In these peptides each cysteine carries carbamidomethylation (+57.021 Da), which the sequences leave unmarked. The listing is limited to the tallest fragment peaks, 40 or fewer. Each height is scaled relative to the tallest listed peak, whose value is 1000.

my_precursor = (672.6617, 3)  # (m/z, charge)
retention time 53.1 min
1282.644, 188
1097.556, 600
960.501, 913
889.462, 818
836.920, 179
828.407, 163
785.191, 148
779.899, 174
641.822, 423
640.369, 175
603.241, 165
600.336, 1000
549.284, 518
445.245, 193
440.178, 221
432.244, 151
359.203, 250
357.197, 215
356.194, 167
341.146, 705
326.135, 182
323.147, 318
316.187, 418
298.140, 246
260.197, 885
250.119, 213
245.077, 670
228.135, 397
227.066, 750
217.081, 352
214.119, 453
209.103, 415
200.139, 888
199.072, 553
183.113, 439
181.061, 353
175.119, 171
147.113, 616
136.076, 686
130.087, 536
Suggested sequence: EDVNYINAHATSTPAGDLK
Estimated probability: 99%
Modifications: none
Error: +1.8 ppm
Share of listed intensity explained: 79%
Taxon: Cajanus cajan
Precursor neutral mass: 2014.963 Da
Order not fixed by the main ion series: E1-D2, Y5-I6, N7-A8, T11-T13, P14-A15, G16-D17
Peak assignments: y6 = 600.336 | y10 = 960.501 | int(IN-CO) = 200.139 | y2 = 260.197 | y9 = 889.462 | b2-H2O = 227.066 | int(PAGD) = 341.146 | immonium Y = 136.076 | b2 = 245.077 | y1 = 147.113 | y11 = 1097.556 | y1-NH3 = 130.087 | y11²⁺ = 549.284 | int(VN) = 214.119 | y13²⁺ = 641.822 | int(AH) = 209.103 | int(IN) = 228.135 | a2 = 217.081 | int(NAH) = 323.147 | b4-H2O = 440.178 | y13 = 1282.644 | b3-H2O = 326.135 | y16²⁺ = 836.920 | y15²⁺ = 779.899 | b5-H2O = 603.241 | y16-NH3²⁺ = 828.407 | y4 = 432.244

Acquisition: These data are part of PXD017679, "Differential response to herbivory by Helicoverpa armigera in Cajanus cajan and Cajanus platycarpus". The sample was prepared from Cajanus cajan. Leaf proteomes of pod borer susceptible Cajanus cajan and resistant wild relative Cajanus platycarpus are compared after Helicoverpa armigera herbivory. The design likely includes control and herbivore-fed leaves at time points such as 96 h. Experimental condition: material: leaf. Digested with trypsin. Instrument used: Q Exactive HF.